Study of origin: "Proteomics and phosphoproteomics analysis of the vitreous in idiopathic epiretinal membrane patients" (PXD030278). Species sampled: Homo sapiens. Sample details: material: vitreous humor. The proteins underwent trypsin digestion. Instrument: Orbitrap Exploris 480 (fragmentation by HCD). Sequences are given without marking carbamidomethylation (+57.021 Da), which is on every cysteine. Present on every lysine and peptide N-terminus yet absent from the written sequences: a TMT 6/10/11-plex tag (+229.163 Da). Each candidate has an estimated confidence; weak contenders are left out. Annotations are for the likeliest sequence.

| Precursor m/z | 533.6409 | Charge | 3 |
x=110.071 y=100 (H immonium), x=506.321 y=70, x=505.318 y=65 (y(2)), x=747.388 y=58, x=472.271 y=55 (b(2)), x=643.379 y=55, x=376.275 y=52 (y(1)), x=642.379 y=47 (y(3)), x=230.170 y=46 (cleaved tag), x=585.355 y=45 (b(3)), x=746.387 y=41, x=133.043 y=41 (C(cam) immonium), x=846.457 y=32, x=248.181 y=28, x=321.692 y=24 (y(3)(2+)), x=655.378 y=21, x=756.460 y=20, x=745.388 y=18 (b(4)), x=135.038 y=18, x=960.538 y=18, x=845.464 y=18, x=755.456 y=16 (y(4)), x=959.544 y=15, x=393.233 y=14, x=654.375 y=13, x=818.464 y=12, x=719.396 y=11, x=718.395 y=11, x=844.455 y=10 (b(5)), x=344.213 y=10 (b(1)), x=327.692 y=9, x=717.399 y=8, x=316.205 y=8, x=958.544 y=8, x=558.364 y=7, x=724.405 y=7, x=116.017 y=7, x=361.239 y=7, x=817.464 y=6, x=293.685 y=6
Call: NQLCVLHEK
Confidence: 99%
Lower-ranked matches: n/a
PTMs: only the fixed ones | Chemical formula: C64[13C]8H121N17[15N]2O19S | Error: -0.5 ppm | Backbone bonds with an ion: 8 of 8 | Taxon: Homo sapiens | Neutral mass: 1597.901 Da | Peptide ends: one end was not made by the enzyme